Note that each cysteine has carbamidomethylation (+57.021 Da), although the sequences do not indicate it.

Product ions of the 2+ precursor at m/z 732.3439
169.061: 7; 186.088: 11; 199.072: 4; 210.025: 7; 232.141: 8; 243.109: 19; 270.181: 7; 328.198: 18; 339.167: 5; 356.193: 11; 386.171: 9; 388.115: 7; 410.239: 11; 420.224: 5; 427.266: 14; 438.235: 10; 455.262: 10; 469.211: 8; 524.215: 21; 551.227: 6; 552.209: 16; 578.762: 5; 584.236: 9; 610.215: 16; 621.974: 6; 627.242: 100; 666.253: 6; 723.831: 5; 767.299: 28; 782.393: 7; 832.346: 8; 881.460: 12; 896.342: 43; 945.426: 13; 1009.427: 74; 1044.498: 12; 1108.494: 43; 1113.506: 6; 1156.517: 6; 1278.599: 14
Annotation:
y2	232.141
y5	551.227
y6	666.253
y7	767.299
y8	896.342
y9	1009.427
y10	1108.494
y12	1278.599
b2	186.088
b3	243.109
b4	356.193
b5	455.262
y8-CH4SO	832.346
y9-CH4SO	945.426
y10-CH4SO	1044.498
b2-NH3	169.061
b4-NH3	339.167
b5-NH3	438.235
a4	328.198
a5	427.266
p-NH3++	723.831
int GLV	270.181
Possible sequences:
#1 GQGLVLETDM(ox)GDGR, 99%
Modified residues: oxidation on M10
Mass error: +0.7 ppm
Explained intensity: 59%
Protein: Transcriptional regulator, Fur family (cbdbA24, A0A916KL78)

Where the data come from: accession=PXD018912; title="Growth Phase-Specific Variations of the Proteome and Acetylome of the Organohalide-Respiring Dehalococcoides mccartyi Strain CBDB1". Sample species: Dehalococcoides mccartyi CBDB1. The study examines how the proteome and the lysine acetylome of the organohalide-respiring bacterium Dehalococcoides mccartyi strain CBDB1 change across growth phases when it grows on 1,2,3-trichlorobenzene. Triplicate cultures were harvested in exponential and stationary phase. A second experiment also covered the inoculum and a control culture without electron acceptor, alongside transcript quantification of reductive dehalogenase genes. For digestion, trypsin was used.